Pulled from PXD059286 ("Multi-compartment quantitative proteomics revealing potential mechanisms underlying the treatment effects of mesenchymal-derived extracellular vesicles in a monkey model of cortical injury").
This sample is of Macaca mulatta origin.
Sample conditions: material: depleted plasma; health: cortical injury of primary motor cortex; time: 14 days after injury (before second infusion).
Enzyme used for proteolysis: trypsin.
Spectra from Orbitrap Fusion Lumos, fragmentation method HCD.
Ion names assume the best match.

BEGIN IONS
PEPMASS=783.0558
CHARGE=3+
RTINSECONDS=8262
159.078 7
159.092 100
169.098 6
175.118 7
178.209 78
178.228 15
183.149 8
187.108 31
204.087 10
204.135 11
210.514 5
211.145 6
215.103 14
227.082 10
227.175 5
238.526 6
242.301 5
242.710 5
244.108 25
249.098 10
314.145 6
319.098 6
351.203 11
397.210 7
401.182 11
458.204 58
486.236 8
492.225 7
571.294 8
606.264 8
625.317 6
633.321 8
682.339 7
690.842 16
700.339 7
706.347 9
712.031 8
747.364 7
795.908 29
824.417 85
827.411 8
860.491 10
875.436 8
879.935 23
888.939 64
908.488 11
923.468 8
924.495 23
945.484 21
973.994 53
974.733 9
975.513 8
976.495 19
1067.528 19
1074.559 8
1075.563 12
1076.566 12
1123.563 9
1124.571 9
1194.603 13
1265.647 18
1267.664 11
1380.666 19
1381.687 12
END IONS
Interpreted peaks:
m/z 204.135: y2 +GK
m/z 492.225: y4 +C[Carbamidomethyl]Q
m/z 606.264: y5 +N
m/z 976.495: y8 +TRI
m/z 1123.563: y9 +F
m/z 1194.603: y10 +A
m/z 1265.647: y11 +A
m/z 633.321: y11²⁺
m/z 1380.666: y12 +D
m/z 690.842: y12²⁺
m/z 795.908: y14²⁺ +PI
m/z 824.417: y15²⁺ +G
m/z 888.939: y16²⁺ +E
m/z 945.484: y17²⁺ +I
m/z 973.994: y18²⁺ +G
m/z 215.103: b2 +DV
m/z 401.182: b3 +W
m/z 458.204: b4 +G
m/z 571.294: b5 +I
m/z 700.339: b6 +E
m/z 879.935: y16-H2O²⁺
m/z 187.108: a2
m/z 183.149: int. PI-CO
m/z 211.145: int. PI
m/z 244.108: int. WG
m/z 397.210: int. IEGP
m/z 486.236: int. WGIE
m/z 159.092: Imm-W
m/z 1124.571: y9 isotope
Potential peptides: {"DVWGIEGPIDAAFTRINC[Carbamidomethyl]QGK": 0.99}
Modifications: carbamidomethylation on C18
Molecular formula: C103H159N29O32S
Mass error: +1.2 ppm
Intensity explained: 64%
Observed mass: 2346.146 Da